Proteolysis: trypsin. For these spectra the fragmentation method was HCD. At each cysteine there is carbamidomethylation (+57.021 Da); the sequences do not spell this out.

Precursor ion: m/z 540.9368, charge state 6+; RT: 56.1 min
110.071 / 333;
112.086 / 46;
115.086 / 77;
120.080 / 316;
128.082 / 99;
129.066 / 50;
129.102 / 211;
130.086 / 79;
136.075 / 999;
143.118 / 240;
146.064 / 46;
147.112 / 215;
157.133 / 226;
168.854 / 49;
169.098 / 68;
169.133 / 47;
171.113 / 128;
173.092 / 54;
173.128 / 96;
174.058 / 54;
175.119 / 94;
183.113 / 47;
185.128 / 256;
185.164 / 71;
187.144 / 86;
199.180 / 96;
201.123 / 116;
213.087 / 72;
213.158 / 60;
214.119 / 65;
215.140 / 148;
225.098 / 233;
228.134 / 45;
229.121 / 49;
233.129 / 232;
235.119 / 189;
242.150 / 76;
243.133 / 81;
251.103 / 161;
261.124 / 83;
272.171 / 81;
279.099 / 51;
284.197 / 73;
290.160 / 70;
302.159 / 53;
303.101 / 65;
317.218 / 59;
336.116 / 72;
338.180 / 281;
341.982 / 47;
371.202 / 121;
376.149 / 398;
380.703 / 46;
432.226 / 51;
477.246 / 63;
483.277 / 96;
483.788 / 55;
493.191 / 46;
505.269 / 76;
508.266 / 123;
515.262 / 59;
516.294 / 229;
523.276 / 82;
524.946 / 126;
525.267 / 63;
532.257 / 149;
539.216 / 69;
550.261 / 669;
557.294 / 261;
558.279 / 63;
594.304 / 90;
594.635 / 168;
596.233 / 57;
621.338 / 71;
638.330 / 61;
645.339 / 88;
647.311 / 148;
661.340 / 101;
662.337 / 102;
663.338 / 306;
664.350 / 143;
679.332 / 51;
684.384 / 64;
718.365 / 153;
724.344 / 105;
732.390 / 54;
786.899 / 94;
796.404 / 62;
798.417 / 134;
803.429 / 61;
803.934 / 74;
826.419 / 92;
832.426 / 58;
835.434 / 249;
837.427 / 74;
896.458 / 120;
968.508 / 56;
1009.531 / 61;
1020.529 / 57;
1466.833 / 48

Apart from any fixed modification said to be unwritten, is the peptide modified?
Yes, list oxidation on M22.

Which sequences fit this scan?
  HSLPDLPYDYGALEPHINAQIM(ox)QLHHSK [99%]

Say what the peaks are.
imm H at 110.071, internal GA at 129.066, y1-18 at 129.102, y1-17 at 130.086, imm Y at 136.075, y1 at 147.112, internal AL-28 at 157.133, internal SL-28 at 173.128, internal SL-18 at 183.113, internal AL at 185.128, internal SL at 201.123, internal PD at 213.087, internal LE-28 at 215.140, b2 at 225.098, internal IN at 228.134, internal PY-28 at 233.129, internal PH at 235.119, internal QI at 242.150, internal LE at 243.133, internal YD-28 at 251.103, internal PY at 261.124, internal YD at 279.099, internal DYG at 336.116, b3 at 338.180, y3 at 371.202, internal PYD at 376.149, b7^2 at 380.703, internal LEPH at 477.246, y8^2 at 505.269, y4 at 508.266, y13^3 at 524.946, b5-18 at 532.257, internal PYDY at 539.216, b5 at 550.261, y14^3 at 557.294, internal PYDYG at 596.233, y5 at 621.338, b6-18 at 645.339, internal PHINAQ at 661.340, b6 at 663.338, y12^2 at 718.365, y6-17 at 732.390, y13^2 at 786.899, y14-64^2 at 803.429, y14-64^2 isotope at 803.934, y14-18^2 at 826.419, y14^2 at 835.434, y7 at 896.458, y8 at 1009.531, y18^2 at 1020.529

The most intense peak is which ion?
What appears at m/z 136.075 is imm Y, namely the immonium ion of tyrosine.

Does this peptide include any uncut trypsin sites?
No, none.

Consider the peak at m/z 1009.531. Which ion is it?
Peak at m/z 1009.531, assigned y8: the last 8 residues (IMQLHHSK), charge 1+.